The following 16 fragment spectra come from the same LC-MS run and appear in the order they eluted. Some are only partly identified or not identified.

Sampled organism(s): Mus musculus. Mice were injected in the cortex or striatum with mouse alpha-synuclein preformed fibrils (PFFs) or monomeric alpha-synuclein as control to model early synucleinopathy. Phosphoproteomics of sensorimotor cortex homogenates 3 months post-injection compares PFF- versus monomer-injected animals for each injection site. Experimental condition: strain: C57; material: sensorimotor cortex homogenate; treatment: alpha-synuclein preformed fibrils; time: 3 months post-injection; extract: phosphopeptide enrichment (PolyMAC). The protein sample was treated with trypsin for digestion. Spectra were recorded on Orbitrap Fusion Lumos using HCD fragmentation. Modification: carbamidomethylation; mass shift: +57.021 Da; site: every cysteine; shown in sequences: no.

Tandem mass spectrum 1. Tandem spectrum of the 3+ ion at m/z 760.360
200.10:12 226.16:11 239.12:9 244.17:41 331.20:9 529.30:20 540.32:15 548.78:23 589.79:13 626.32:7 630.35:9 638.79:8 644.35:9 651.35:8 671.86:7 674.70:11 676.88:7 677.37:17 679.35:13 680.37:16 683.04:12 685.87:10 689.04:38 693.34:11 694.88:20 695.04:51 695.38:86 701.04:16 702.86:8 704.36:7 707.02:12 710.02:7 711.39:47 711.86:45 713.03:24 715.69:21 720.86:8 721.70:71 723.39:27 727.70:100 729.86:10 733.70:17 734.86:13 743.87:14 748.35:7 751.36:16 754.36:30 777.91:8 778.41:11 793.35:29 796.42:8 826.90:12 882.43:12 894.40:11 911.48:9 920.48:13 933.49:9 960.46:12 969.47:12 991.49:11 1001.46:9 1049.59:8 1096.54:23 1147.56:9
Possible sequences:
1) AQGQIRS[Phospho]PTKTHTPS[Phospho]PTSPK 90%
Identified fragments: y2 = 244.17; y3 = 331.20; y5 = 529.30; y7 = 793.35; y8 = 894.40; y13^2 = 729.86; b2 = 200.10; b10 = 1147.56; b12^2 = 693.34; b13^2 = 743.87; y2-H2O = 226.16; y7-H3PO4 = 695.38; y8-H3PO4 = 796.42; y9-H3PO4 = 933.49; y18-H3PO4^2 = 991.49; b3-H2O = 239.12; b7-H3PO4 = 723.39; b9-H2O = 1001.46; b10-H3PO4 = 1049.59; b12-H3PO4^2 = 644.35; b13-H3PO4^2 = 694.88; b13-H2O^2 = 734.86; b15-H3PO4^2 = 826.90; b18-H3PO4^2 = 969.47; p-H3PO4^3 = 727.70; p-H2O^3 = 754.36

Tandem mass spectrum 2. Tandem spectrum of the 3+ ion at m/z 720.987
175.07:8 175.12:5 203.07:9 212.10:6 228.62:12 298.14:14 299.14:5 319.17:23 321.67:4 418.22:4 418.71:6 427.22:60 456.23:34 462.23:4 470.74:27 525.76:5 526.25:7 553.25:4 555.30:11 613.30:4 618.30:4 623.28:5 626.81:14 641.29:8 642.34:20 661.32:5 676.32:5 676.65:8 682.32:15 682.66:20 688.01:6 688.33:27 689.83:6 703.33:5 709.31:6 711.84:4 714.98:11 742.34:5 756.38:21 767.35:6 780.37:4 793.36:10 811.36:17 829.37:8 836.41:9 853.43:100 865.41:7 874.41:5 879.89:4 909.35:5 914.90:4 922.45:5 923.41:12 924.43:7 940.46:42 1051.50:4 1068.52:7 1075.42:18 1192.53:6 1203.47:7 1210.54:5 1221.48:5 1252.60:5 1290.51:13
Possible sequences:
1) DSLSTHTS[Phospho]PSQSPNSVHGSR 99%
Identified fragments: y1 = 175.12; y3 = 319.17; y4 = 456.23; y4^2 = 228.62; y5 = 555.30; y6 = 642.34; y6^2 = 321.67; y7 = 756.38; y8 = 853.43; y8^2 = 427.22; y9 = 940.46; y9^2 = 470.74; y10 = 1068.52; y12 = 1252.60; y12^2 = 626.81; y15^2 = 829.37; y16^2 = 879.89; b2 = 203.07; b6 = 641.29; b7 = 742.34; b8 = 909.35; b11 = 1221.48; y8-NH3 = 836.41; y8-H2O^2 = 418.22; y8-NH3^2 = 418.71; y9-NH3^2 = 462.23; y10-NH3 = 1051.50; y10-H2O^2 = 525.76; y10-NH3^2 = 526.25; y12-NH3^2 = 618.30; y13-H3PO4^2 = 661.32; y14-H3PO4^2 = 711.84; y15-H3PO4^2 = 780.37; y17-H3PO4^2 = 874.41; b3-H2O = 298.14; b6-H2O = 623.28; b8-H3PO4 = 811.36; b10-H2O = 1075.42; b11-H2O = 1203.47; b12-H3PO4 = 1210.54; b12-H2O = 1290.51; a2 = 175.07; a6 = 613.30; p-H3PO4^3 = 688.33; p-H2O^3 = 714.98; internal-PN = 212.10; internal-SPN = 299.14

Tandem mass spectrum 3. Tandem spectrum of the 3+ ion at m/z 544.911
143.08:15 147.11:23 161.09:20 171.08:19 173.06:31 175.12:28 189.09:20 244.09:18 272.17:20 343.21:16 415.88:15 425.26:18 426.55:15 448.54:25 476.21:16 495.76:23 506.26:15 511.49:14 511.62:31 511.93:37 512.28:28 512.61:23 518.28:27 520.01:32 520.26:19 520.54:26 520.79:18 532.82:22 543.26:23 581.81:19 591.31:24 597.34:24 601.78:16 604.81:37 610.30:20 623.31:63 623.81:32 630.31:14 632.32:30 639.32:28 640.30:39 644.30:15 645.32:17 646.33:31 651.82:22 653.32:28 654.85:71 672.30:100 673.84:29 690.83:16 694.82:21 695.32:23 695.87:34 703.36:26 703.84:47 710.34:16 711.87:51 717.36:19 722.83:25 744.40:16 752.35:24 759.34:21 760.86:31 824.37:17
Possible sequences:
1) TSTPVRS[Phospho]PGGSTMM[Oxidation]K 85%
Identified fragments: y1 = 147.11; y8 = 824.37; y12^2 = 672.30; y12^3 = 448.54; y13^2 = 722.83; b2 = 189.09; y12-H3PO4^2 = 623.31; y12-CH4SO^2 = 640.30; y13-H3PO4^2 = 673.84; y13-CH4SO^2 = 690.83; y14-H3PO4^2 = 717.36; b2-H2O = 171.08; b14-H3PO4^2 = 694.82; a2 = 161.09; b14-H3PO4^2 13C = 695.32

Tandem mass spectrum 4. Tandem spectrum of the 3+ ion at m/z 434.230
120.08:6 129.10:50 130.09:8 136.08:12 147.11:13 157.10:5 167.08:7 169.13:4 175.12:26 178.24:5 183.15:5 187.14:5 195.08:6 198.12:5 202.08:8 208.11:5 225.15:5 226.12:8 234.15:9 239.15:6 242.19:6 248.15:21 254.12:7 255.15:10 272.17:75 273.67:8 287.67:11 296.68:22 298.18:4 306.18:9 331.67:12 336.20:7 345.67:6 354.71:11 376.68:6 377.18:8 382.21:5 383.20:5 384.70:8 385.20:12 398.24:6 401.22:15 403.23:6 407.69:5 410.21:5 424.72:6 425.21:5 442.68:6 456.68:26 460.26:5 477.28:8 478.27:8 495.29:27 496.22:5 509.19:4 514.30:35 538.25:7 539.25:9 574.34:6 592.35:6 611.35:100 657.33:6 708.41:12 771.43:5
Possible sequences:
1) LKSS[Phospho]PPPLEPR 65%
2) LKS[Phospho]SPPPLEPR 30%
The peaks do not settle the modification site.
Identified fragments for the first candidate: y1 = 175.12; y2 = 272.17; y3 = 401.22; y4 = 514.30; y5 = 611.35; y5^2 = 306.18; y6 = 708.41; y6^2 = 354.71; y7^2 = 403.23; b2 = 242.19; b4 = 496.22; b6^2 = 345.67; y2-NH3 = 255.15; y3-H2O = 383.20; b4-H3PO4 = 398.24; b5-H3PO4 = 495.29; b5-H3PO4^2 = 248.15; b6-H3PO4 = 592.35; b6-H3PO4^2 = 296.68

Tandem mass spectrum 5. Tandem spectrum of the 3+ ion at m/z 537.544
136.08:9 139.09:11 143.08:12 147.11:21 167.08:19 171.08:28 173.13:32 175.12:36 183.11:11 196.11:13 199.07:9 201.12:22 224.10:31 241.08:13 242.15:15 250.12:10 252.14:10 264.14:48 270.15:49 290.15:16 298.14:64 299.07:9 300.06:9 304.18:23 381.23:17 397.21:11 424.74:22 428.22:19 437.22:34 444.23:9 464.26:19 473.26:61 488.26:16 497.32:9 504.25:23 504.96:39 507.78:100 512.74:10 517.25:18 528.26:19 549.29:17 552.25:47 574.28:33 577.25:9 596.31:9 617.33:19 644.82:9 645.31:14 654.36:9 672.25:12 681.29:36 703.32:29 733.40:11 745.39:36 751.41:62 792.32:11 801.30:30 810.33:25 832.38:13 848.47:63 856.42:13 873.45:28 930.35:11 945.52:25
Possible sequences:
1) RFSS[Phospho]GGEEEDFDR 60%
2) RFS[Phospho]SGGEEEDFDR 40%
The peaks do not settle the modification site.
Identified fragments for the first candidate: y1 = 175.12; y2 = 290.15; y3 = 437.22; y4 = 552.25; y5 = 681.29; y6 = 810.33; b2 = 304.18; b3^2 = 196.11; b6 = 672.25; b7 = 801.30; b8 = 930.35; y6-H2O = 792.32; b5-H3PO4 = 517.25; b6-H3PO4 = 574.28; b7-H3PO4 = 703.32

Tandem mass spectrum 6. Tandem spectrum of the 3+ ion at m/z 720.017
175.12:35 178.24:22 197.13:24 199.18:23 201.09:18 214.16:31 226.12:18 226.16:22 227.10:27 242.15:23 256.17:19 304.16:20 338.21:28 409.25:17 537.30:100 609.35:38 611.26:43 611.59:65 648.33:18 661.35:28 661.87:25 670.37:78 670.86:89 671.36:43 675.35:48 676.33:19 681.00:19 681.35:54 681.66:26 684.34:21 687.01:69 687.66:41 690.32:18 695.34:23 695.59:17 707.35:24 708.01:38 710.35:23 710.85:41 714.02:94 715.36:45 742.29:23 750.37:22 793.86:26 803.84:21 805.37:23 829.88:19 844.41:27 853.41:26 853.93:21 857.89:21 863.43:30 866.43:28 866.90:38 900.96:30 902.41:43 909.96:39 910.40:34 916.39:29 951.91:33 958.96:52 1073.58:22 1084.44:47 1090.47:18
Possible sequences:
1) QLLAEQVSSHTTSS[Phospho]PLHSR 45%
2) QLLAEQVS[Phospho]SHTTSSPLHSR 15%
3) QLLAEQVSS[Phospho]HTTSSPLHSR 10%
4) QLLAEQVSSHTTS[Phospho]SPLHSR 10%
The peaks do not settle the modification site.
Identified fragments for the first candidate: y1 = 175.12; y5 = 609.35; y15^2 = 866.90; y16^2 = 902.41; y17^2 = 958.96; b2 = 242.15; b12^2 = 648.33; y14-NH3^2 = 793.86; y15-H2O^2 = 857.89; y16-H3PO4^2 = 853.41; y17-H3PO4^2 = 909.96; b3-NH3 = 338.21; b4-NH3 = 409.25; b5-H2O = 537.30; a2 = 214.16; p-H2O^3 = 714.02

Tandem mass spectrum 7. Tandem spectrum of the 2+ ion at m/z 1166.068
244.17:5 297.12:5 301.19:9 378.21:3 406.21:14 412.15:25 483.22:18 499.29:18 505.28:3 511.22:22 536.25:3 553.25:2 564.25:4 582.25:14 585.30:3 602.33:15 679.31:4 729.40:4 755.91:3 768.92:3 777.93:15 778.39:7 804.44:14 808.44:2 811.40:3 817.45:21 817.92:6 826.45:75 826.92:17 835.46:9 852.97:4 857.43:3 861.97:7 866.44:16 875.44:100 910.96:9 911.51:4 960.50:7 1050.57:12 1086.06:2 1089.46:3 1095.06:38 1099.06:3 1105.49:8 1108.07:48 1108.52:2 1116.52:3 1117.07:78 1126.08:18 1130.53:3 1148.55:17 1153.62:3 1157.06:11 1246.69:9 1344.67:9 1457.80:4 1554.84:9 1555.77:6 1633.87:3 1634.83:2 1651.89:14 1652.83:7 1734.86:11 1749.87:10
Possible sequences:
1) [Gln->pyro-Glu]-QGQDVAPPPNPVPQRTS[Phospho]PTGPK 85%
2) [Gln->pyro-Glu]-QGQDVAPPPNPVPQRT[Phospho]SPTGPK 15%
The peaks do not settle the modification site.
Identified fragments for the first candidate: y2 = 244.17; y3 = 301.19; y5 = 499.29; y10 = 1148.55; y12 = 1344.67; y14 = 1555.77; y14^2 = 778.39; y15 = 1652.83; y15^2 = 826.92; y16 = 1749.87; y16^2 = 875.44; y17^2 = 910.96; y18^2 = 960.50; b3 = 297.12; b4 = 412.15; b5 = 511.22; b6 = 582.25; b7 = 679.31; y10-H3PO4 = 1050.57; y10-H2O = 1130.53; y12-H3PO4 = 1246.69; y14-H3PO4 = 1457.80; y14-H3PO4^2 = 729.40; y15-H3PO4 = 1554.84; y15-H3PO4^2 = 777.93; y16-H3PO4 = 1651.89; y16-H3PO4^2 = 826.45; y16-H2O^2 = 866.44; y17-H3PO4^2 = 861.97; y18-H3PO4^2 = 911.51; b6-H2O = 564.25; b17-H3PO4 = 1734.86; a5 = 483.22; p-H3PO4^2 = 1117.07; p-H2O^2 = 1157.06; internal-PPPN = 406.21; internal-PPNPV = 505.28; internal-PPPNPV = 602.33

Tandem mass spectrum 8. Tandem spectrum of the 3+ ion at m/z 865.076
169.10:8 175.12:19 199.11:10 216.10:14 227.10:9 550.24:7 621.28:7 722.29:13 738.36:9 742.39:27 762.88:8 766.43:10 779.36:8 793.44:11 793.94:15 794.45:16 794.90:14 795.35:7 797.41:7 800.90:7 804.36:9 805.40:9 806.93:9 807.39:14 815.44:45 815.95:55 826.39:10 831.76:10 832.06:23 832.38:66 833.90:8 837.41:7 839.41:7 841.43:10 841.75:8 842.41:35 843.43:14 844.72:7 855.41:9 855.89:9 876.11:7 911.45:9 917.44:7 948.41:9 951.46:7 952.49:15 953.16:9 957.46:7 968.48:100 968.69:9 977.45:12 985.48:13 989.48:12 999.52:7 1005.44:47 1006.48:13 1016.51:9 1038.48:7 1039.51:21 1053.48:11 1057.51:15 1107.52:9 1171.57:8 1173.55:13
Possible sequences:
1) SRS[Phospho]PVDSPVPASM[Oxidation]FAPEPSSPGAAR 55%
2) S[Phospho]RSPVDSPVPASM[Oxidation]FAPEPSSPGAAR 25%
3) SRSPVDS[Phospho]PVPASM[Oxidation]FAPEPSSPGAAR 5%
The peaks do not settle the modification site.
Identified fragments for the first candidate: y1 = 175.12; y8 = 742.39; y10 = 968.48; y11 = 1039.51; b6 = 722.29; b9 = 1005.44; y10-NH3 = 951.46; a9 = 977.45; internal-PASM[Oxidation]F = 550.24

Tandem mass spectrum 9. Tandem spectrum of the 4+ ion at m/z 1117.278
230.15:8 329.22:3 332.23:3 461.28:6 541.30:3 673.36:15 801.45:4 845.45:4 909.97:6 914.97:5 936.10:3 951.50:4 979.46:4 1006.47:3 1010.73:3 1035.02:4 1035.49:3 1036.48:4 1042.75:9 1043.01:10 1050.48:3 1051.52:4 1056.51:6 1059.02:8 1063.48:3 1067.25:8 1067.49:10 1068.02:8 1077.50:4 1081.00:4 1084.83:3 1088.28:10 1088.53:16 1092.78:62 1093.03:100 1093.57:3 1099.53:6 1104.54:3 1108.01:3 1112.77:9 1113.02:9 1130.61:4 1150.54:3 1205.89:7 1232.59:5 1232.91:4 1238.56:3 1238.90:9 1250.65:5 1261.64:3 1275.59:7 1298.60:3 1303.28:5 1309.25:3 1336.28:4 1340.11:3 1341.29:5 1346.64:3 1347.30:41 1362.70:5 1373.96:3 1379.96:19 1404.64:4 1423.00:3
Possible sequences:
1) VTKPDLVHQEAVDKEESYES[Phospho]SGEHESLTMESLKPDEGKK 65%
2) VTKPDLVHQEAVDKEESYESS[Phospho]GEHESLTMESLKPDEGKK 20%
3) VTKPDLVHQEAVDKEESYESSGEHES[Phospho]LTMESLKPDEGKK 5%
The peaks do not settle the modification site.
Identified fragments for the first candidate: y3 = 332.23; y4 = 461.28; y6 = 673.36; y7 = 801.45; y10 = 1130.61; y11 = 1261.64; y12 = 1362.70; y16^2 = 914.97; y19^2 = 1051.52; y32^3 = 1238.56; y34^3 = 1309.25; y36^3 = 1379.96; y37^4 = 1067.25; b3 = 329.22; b5 = 541.30; b15^2 = 845.45; b16^2 = 909.97; b18^2 = 1035.02; b19^2 = 1099.53; b27^3 = 1035.49; y19-NH3^2 = 1043.01; y21-H3PO4^2 = 1150.54; y23-H3PO4^2 = 1275.59; y24-H3PO4^2 = 1340.11; y25-H3PO4^2 = 1404.64; p-H3PO4^4 = 1092.78; p-H2O^4 = 1112.77; p-NH3^4 = 1113.02; y37^4 13C = 1067.49; p-H3PO4^4 13C = 1093.03; y32^3 13C = 1238.90

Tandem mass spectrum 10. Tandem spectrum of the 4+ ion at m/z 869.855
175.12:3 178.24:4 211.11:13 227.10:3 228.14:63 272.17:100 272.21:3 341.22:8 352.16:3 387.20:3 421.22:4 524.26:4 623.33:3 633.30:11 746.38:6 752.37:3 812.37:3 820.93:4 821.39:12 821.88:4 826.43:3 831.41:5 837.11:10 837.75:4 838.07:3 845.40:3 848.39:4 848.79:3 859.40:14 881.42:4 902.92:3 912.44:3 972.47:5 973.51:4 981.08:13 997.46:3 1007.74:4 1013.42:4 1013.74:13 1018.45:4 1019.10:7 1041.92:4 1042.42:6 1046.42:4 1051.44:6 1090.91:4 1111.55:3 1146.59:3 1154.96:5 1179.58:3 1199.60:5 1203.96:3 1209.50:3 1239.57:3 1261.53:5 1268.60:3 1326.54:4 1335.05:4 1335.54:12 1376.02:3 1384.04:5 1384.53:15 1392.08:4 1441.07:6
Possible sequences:
1) VQIPVSHPDPEPVS[Phospho]DNEDDS[Phospho]YDEEVHDPR 55%
2) VQIPVSHPDPEPVS[Phospho]DNEDDSY[Phospho]DEEVHDPR 20%
3) VQIPVSHPDPEPVSDNEDDS[Phospho]Y[Phospho]DEEVHDPR 10%
The peaks do not settle the modification site.
Identified fragments for the first candidate: y1 = 175.12; y2 = 272.17; y3 = 387.20; y4 = 524.26; y5 = 623.33; y6 = 752.37; y7 = 881.42; b2 = 228.14; b3 = 341.22; b9 = 973.51; b11 = 1199.60; b18^2 = 1018.45; y19-H3PO4^2 = 1154.96; b2-NH3 = 211.11; internal-PE = 227.10; internal-VHD = 352.16; internal-PVSH = 421.22; internal-PVSHPD = 633.30

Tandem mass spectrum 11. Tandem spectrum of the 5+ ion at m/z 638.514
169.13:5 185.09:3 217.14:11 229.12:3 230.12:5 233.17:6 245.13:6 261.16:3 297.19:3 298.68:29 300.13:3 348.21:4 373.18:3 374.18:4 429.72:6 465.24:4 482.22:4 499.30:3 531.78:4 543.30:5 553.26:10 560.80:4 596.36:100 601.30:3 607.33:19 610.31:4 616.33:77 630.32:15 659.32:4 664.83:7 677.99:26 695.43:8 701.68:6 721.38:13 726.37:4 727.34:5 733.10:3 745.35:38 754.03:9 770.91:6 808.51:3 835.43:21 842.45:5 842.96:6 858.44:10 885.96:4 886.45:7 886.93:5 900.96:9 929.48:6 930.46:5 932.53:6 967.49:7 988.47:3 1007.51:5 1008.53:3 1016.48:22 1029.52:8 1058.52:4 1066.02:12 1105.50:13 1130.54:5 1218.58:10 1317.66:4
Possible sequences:
1) FLVHRYS[Phospho]VLQQHAEADGVEALDSTSHAK 60%
2) FLVHRY[Phospho]SVLQQHAEADGVEALDSTSHAK 30%
The peaks do not settle the modification site.
Identified fragments for the first candidate: y5 = 543.30; y6 = 630.32; y7 = 745.35; y7^2 = 373.18; y8 = 858.44; y8^2 = 429.72; y9 = 929.48; y9^2 = 465.24; y10 = 1058.52; b2 = 261.16; b11^2 = 726.37; b15^2 = 930.46; b17^2 = 1016.48; b17^3 = 677.99; b18^2 = 1066.02; b19^2 = 1130.54; b19^3 = 754.03; y7-H2O = 727.34; y19-H2O^2 = 988.47; b17-H3PO4^2 = 967.49; a2 = 233.17

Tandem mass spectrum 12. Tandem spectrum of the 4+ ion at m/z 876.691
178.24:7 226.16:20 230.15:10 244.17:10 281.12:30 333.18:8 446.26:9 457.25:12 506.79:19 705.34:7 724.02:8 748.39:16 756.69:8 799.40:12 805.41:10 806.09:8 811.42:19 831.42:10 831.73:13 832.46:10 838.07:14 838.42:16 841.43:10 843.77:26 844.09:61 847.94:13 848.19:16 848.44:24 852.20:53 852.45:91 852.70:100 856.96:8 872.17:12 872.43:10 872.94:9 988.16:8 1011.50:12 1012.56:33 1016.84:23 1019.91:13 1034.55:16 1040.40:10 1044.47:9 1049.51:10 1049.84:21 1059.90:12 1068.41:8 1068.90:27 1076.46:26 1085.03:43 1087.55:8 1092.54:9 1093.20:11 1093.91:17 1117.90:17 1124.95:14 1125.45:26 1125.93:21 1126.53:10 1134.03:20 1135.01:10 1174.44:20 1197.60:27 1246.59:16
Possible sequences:
1) KTKPSSHFVPKPIEVCMYREPS[Phospho]LHEIGEK 80%
2) KTKPSSHFVPKPIEVCMY[Phospho]REPSLHEIGEK 5%
The peaks do not settle the modification site.
Identified fragments for the first candidate: y3 = 333.18; y4 = 446.26; y18^2 = 1134.03; y20^2 = 1246.59; y26^3 = 1049.51; b2 = 230.15; b8^2 = 457.25; b9 = 1012.56; b9^2 = 506.79; y18-H3PO4^2 = 1085.03; y20-H3PO4^2 = 1197.60; p-H3PO4^4 = 852.20; p-NH3^4 = 872.43; p-H3PO4^4 13C = 852.45; p-H3PO4^4 13C2 = 852.70; y26^3 13C = 1049.84

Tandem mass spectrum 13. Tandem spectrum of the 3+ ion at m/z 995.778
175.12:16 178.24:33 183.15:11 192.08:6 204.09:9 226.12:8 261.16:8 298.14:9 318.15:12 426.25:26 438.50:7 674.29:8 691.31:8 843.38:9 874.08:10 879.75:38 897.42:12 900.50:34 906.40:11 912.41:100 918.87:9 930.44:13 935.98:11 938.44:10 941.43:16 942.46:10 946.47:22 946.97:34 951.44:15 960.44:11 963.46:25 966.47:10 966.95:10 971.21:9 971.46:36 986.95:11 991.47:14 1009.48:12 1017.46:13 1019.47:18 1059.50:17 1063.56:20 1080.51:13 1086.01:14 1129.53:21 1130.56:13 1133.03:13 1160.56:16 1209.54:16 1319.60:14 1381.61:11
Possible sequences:
1) YSPGYCSSDSPLDS[Phospho]PTKYPTLYPPGR 50%
2) YSPGYCSSDS[Phospho]PLDSPTKYPTLYPPGR 30%
3) YSPGYCSSDSPLDSPT[Phospho]KYPTLYPPGR 5%
The peaks do not settle the modification site.
Identified fragments for the first candidate: y1 = 175.12; y4 = 426.25; y8 = 900.50; y9 = 1063.56; y19^2 = 1086.01; y20^2 = 1129.53; y21^2 = 1209.54; y23^2 = 1319.60; y24^3 = 912.41; y21-H3PO4^2 = 1160.56; internal-PGY = 318.15

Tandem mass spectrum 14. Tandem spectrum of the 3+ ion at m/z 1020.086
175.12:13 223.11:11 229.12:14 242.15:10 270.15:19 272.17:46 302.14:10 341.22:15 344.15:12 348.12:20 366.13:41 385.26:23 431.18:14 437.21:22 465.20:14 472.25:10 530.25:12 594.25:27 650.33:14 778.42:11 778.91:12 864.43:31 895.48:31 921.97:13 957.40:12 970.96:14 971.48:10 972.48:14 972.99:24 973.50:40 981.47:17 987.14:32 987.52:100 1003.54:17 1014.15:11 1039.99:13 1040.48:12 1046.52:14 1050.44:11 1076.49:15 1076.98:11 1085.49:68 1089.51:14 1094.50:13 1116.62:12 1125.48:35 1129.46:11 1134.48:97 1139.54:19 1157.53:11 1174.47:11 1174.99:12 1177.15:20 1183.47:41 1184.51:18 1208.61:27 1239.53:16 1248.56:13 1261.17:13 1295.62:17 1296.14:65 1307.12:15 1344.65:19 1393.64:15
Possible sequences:
1) YSDVEVPASVTGHSFAS[Phospho]DGDSGTCS[Phospho]PLR 60%
2) YSDVEVPASVTGHSFAS[Phospho]DGDS[Phospho]GTCSPLR 10%
3) YSDVEVPASVTGHSFAS[Phospho]DGDSGT[Phospho]CSPLR 10%
4) YSDVEVPASVTGHS[Phospho]FASDGDSGTCS[Phospho]PLR 5%
The peaks do not settle the modification site.
Identified fragments for the first candidate: y1 = 175.12; y3 = 385.26; y8 = 957.40; y10 = 1129.46; y22^2 = 1183.47; b3 = 366.13; b4 = 465.20; b5 = 594.25; y20-H3PO4^2 = 1050.44; y22-H3PO4^2 = 1134.48; y22-H2O^2 = 1174.47; y24-H3PO4^2 = 1248.56; b3-H2O = 348.12; a2 = 223.11; a4 = 437.21; internal-SDV = 302.14; internal-DVE = 344.15; internal-SDVE = 431.18

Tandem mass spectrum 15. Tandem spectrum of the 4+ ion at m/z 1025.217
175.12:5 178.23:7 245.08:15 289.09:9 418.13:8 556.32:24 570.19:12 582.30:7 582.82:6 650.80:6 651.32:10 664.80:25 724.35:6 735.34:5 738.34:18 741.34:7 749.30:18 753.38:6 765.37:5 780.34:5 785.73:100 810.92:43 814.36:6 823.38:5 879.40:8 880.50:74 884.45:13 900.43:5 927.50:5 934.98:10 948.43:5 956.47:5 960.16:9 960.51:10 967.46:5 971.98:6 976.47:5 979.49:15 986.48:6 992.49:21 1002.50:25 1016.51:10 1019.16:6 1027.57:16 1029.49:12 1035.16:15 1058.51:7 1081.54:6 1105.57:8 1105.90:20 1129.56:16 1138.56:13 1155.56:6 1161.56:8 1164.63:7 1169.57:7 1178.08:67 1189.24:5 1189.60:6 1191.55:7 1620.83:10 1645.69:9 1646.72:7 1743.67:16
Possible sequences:
1) [Acetyl]-MDETS[Phospho]PLVS[Phospho]PERAQPPEYTFPSGSGAHFPQVPGGAVR 70%
2) [Acetyl]-MDET[Phospho]S[Phospho]PLVSPERAQPPEYTFPSGSGAHFPQVPGGAVR 10%
3) [Acetyl]-MDET[Phospho]SPLVS[Phospho]PERAQPPEYTFPSGSGAHFPQVPGGAVR 10%
The peaks do not settle the modification site.
Identified fragments for the first candidate: y1 = 175.12; y6 = 556.32; y9 = 880.50; y10 = 1027.57; y11 = 1164.63; y11^2 = 582.82; y17 = 1620.83; y17^2 = 810.92; y18^2 = 884.45; y19^2 = 934.98; y20^2 = 1016.51; y22^2 = 1129.56; y22^3 = 753.38; y23^2 = 1178.08; y23^3 = 785.73; y28^3 = 979.49; y29^3 = 1035.16; b2 = 289.09; b3 = 418.13; b14 = 1743.67; y23-NH3^2 = 1169.57; b14-H3PO4 = 1645.69; internal-DE = 245.08; internal-PERAQ = 582.30; internal-PPEYTF = 735.34

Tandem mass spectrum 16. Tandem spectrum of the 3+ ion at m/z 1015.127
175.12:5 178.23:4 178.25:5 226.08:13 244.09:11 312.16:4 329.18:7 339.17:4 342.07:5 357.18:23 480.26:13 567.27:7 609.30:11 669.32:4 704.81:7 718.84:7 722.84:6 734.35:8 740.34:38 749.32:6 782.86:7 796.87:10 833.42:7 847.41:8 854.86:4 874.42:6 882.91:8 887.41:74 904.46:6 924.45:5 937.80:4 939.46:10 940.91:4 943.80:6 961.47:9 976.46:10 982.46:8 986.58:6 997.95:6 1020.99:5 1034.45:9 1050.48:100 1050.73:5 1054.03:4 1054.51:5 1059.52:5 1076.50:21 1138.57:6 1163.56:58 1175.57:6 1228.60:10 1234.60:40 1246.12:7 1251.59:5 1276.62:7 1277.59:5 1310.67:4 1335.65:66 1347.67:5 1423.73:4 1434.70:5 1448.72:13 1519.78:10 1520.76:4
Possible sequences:
1) S[Phospho]SSISS[Phospho]IDKDSKEAITALYFMESFAR 30%
2) SSS[Phospho]ISS[Phospho]IDKDSKEAITALYFMESFAR 25%
3) SS[Phospho]SISS[Phospho]IDKDSKEAITALYFMESFAR 25%
4) S[Phospho]SSIS[Phospho]SIDKDSKEAITALYFMESFAR 5%
The peaks do not settle the modification site.
Identified fragments for the first candidate: y1 = 175.12; y4 = 480.26; y5 = 609.30; y6 = 740.34; y7 = 887.41; y8 = 1050.48; y9 = 1163.56; y10 = 1234.60; y11 = 1335.65; y12 = 1448.72; y13 = 1519.78; y18^2 = 1054.03; y21^2 = 1251.59; b3 = 342.07; b15^2 = 854.86; b17^2 = 940.91; y22-H3PO4^2 = 1246.12; b3-H3PO4 = 244.09; b4-H3PO4 = 357.18; p-H3PO4^3 = 982.46; internal-KEA = 329.18